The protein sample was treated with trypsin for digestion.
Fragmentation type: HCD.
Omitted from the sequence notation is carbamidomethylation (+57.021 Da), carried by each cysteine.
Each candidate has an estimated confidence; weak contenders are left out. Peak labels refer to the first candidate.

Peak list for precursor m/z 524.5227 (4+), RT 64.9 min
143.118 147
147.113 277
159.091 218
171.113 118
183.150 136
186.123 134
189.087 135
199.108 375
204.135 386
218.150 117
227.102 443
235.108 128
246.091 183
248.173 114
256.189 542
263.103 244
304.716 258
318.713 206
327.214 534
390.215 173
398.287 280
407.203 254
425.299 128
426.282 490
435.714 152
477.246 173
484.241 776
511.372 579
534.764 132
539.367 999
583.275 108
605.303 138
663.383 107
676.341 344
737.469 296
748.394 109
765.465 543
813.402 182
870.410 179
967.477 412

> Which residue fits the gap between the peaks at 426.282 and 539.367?
The gap equals 113.085 and corresponds to leucine or isoleucine (L/I), which has a residue mass of 113.084.

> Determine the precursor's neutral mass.
2094.062 Da, obtained as 4 × (m/z − 1.00728).

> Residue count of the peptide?
Its length is 19 residues.

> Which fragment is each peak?
- 147.113: y(1)
- 204.135: y(2)
- 390.215: y(3)
- 477.246: y(4)
- 605.303: y(5)
- 676.341: y(6)
- 813.402: y(7)
- 407.203: y(7)^2+
- 435.714: y(8)^2+
- 967.477: y(9)
- 484.241: y(9)^2+
- 534.764: y(10)^2+
- 171.113: b(2)
- 327.214: b(3)
- 426.282: b(4)
- 539.367: b(5)
- 318.713: b(6)^2+
- 765.465: b(7)
- 186.123: y(2)-H2O
- 583.275: y(11)-H2O^2+
- 143.118: a(2)
- 398.287: a(4)
- 511.372: a(5)
- 737.469: a(7)
- 199.108: int. TP
- 227.102: int. PE
- 235.108: int. FD-CO
- 263.103: int. FD
- 159.091: imm. W

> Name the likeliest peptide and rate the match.
GIRVIPEFDTPGHAQSWGK
Probability correct: 0.99

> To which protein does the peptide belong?
Beta-hexosaminidase (HEXB, F6VE62), residues 263 to 281.

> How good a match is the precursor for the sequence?
m/z (calc) = 524.5234; error = -1.4 ppm.